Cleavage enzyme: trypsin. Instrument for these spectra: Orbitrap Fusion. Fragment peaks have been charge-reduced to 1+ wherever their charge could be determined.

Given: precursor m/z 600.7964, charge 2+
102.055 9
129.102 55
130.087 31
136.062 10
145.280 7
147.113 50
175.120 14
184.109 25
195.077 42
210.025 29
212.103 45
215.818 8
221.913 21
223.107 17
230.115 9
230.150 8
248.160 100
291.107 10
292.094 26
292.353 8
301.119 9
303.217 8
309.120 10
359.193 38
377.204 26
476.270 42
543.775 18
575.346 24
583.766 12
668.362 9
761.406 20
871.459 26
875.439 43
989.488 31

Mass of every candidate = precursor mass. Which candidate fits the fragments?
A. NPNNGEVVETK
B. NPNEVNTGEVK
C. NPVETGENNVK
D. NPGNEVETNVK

Answer: A
Matches among the b and y ions: 10 for A, 5 for B, 4 for C and 4 for D.

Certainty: 0.99
Peak identities: immonium E at 102.055 | y1-H2O at 129.102 | y1-NH3 at 130.087 | y1 at 147.113 | a2 at 184.109 | b2-NH3 at 195.077 | b2 at 212.103 | y2-H2O at 230.150 | y2 at 248.160 | b3-NH3 at 309.120 | y3-H2O at 359.193 | y3 at 377.204 | y4 at 476.270 | y10²⁺ at 543.775 | y5 at 575.346 | y7 at 761.406 | y8 at 875.439 | y9 at 989.488